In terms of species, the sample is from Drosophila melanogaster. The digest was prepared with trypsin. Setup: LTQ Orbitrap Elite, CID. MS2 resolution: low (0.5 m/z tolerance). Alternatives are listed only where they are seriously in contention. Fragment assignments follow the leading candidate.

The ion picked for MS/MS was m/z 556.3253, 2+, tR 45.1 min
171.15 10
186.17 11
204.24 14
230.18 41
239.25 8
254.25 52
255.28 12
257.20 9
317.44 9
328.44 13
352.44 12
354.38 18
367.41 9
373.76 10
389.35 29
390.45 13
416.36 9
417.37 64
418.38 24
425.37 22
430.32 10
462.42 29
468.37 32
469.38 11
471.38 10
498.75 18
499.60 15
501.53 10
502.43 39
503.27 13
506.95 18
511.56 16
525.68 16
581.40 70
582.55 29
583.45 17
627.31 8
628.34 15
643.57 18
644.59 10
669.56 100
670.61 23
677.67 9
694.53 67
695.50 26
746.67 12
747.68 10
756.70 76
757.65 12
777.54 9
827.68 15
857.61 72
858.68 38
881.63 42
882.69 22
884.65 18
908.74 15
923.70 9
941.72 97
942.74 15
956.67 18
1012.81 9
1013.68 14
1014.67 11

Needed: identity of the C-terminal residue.
K, lysine.

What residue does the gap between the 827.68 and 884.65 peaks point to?
The interval measures 56.97 and matches glycine (G), residue mass 57.02.

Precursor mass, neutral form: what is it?
1110.636 Da, the result of (m/z minus 1.00728) times 2.

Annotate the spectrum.
| m/z | ion |
|---|---|
| 171.15 | b2 |
| 186.17 | y2-H2O |
| 204.24 | y2 |
| 257.20 | a4 |
| 317.44 | y3 |
| 425.37 | b6-H2O |
| 430.32 | y4 |
| 471.38 | y11 2+ |
| 501.53 | y5 |
| 506.95 | y12 2+ |
| 669.56 | y7 |
| 670.61 | y7 isotope |
| 756.70 | y8 |
| 757.65 | y8 isotope |
| 777.54 | b10-H2O |
| 827.68 | y9 |
| 884.65 | y10 |
| 908.74 | b11 |
| 923.70 | y11-H2O |
| 941.72 | y11 |
| 942.74 | y11 isotope |
| 1012.81 | y12 |

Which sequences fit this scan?
1. VAGGASPAALIGK | 0.99